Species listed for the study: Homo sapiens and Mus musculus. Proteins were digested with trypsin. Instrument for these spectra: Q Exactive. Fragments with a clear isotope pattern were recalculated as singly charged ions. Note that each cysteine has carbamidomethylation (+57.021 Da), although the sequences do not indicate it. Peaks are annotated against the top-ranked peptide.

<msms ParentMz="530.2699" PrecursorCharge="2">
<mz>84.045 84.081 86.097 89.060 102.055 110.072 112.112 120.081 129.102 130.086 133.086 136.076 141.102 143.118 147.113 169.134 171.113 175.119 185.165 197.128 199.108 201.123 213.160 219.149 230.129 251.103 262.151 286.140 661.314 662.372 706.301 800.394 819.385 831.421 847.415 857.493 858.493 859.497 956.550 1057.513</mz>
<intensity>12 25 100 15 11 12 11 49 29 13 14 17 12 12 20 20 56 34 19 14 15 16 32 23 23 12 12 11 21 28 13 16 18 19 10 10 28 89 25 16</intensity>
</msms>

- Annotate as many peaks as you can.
  175.12: y1
661.31: y5
831.42: y7
286.14: b3
201.12: a2
84.05: imm. E-H2O
86.10: imm. L/I
102.06: imm. E

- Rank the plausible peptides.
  {"LDGIEEVER": "95%"}